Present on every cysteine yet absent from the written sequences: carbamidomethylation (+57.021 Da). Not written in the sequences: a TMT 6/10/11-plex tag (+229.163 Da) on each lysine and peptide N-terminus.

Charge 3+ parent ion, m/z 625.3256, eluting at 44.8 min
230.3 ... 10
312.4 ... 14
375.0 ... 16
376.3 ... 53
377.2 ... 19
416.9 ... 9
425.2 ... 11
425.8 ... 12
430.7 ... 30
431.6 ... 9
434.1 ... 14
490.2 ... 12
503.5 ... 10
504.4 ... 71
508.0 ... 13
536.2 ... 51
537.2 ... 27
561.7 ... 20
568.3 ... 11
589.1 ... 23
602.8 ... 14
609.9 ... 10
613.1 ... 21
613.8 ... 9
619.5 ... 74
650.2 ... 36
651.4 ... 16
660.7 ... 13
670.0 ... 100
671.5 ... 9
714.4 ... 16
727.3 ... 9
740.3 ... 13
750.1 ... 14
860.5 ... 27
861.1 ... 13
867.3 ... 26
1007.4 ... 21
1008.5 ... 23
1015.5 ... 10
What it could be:
  FLCPLFDESCK (prob. 99%)
Formula: C79[13C]8H134N16[15N]2O23S2
Theoretical neutral mass: 1872.9520 Da
Precursor mass error: +1.6 ppm
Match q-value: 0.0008
Protein match: Insulin-degrading enzyme (IDE, P14735)
Position in protein: 169-179
Organism: Homo sapiens
Neutral mass: 1872.955 Da
Termini: one end was not made by the enzyme
Residues the ladder does not order: F1-L2, P4-L5, E8-S9
Annotation: 670.0: b9^2, 619.5: precursor-18^3, 504.4: b6^2, 376.3: y1, 536.2: y2, 650.2: b3, 430.7: b5^2, 860.5: b5, 867.3: y5, 1007.4: b6, 613.1: y8^2, 561.7: b7^2, 651.4: b3+i, 434.1: y5^2, 750.1: b10^2, 740.3: y10-18^2, 508.0: y6^2, 490.2: b2, 425.2: y5-18^2

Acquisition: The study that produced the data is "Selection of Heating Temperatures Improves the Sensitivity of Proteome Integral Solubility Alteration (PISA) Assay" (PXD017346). Organism: Homo sapiens. Lysates reduced (TCEP), alkylated (iodoacetamide), SP3 on-bead Lys-C/trypsin digestion, TMT labelling, pooling, high-pH reversed-phase fractionation into 24 fractions; LC-MS/MS with FAIMS on Orbitrap Fusion. The sample: material: cell line lysate. The sample was digested using trypsin. Fragmentation: CID; instrument: Orbitrap Fusion. Fragments were measured at unit resolution, so match them within 0.5 m/z.